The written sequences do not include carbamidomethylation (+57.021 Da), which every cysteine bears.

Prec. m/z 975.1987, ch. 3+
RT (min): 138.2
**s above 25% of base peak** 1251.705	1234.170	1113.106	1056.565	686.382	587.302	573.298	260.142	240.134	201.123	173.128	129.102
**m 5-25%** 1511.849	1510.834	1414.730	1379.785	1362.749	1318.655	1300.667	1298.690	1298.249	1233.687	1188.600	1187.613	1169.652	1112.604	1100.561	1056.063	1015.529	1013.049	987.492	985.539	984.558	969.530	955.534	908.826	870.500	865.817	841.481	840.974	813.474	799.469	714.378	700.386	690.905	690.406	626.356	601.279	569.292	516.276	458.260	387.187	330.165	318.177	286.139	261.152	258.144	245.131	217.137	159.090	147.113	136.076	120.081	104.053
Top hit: TVEKEILSDIN(+0.98)GIMKPGLNAILGPTGGGK, probable
PTMs: deamidation on N11
Chemical formula: C128H219N33O42S
Calculated mass: 2922.5736 Da
Error: +0.2 ppm
Explained intensity: 72%
Bonds covered: 21 of 28
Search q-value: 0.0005
Residues whose order the peaks leave open: T1-V2, S8-D9, I10-N11, P16-L18, P24-T25
Interpreted peaks:
immonium M 104.053
y1-H2O 129.102
y1 147.113
a2 173.128
b2 201.123
internal IM-CO 217.137
internal EK-H2O 240.134
internal IM 245.131
internal EK 258.144
internal MK 260.142
y3 261.152
internal IN(+0.98)G 286.139
y4 318.177
b3 330.165
internal EKE 387.187
b4 458.260
y6 516.276
b5-H2O 569.292
y7 573.298
b5 587.302
y14++ 626.356
y8 686.382
y15++ 690.406
y15++ iso1 690.905
b6 700.386
y9 799.469
b7 813.474
y18++ 840.974
y18++ iso1 841.481
y10 870.500
precursor-NH3+++ 969.530
y11 984.558
b9 1015.529
y22++ 1056.063
y23++ 1112.604
y14 1251.705
b12 1300.667
y15 1379.785
y16 1510.834
y16 iso1 1511.849

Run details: Sample: Mus musculus. The digestion used trypsin.